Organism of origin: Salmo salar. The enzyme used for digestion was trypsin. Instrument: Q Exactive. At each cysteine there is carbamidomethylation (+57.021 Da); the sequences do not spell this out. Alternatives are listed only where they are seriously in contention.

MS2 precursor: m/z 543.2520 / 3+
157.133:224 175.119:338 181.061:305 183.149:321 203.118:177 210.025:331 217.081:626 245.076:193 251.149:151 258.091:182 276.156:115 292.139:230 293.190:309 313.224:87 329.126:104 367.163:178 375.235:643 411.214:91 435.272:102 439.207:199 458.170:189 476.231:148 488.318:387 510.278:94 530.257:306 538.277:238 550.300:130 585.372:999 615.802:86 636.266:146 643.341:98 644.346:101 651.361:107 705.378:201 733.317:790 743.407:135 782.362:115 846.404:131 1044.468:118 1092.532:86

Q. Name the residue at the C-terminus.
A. K = lysine.

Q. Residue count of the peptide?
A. It contains 14 residues.

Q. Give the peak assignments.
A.
| m/z | ion |
|---|---|
| 733.317 | y6 |
| 217.081 | a2 |
| 538.277 | internal PGHFV |
| 292.139 | internal PGH |
| 439.207 | b8-18^2+ |
| 245.076 | b2 |
| 458.170 | internal PCAE |
| 367.163 | y6^2+ |
| 476.231 | y4 |
| 636.266 | y5 |
| 846.404 | y7 |
| 276.156 | y2 |
| 651.361 | internal PGHFVL |
| 329.126 | internal PCA |
| 1092.532 | y9 |

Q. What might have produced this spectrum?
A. DEPGHFVLPCAEEK
Estimated confidence: 0.99

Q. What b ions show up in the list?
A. b2.

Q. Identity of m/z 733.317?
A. m/z 733.317 is assigned as y6, that is, the last 6 residues (PCAEEK), charge 1+.

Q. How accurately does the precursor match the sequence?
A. Calculated m/z: 543.2522; error: -0.4 ppm.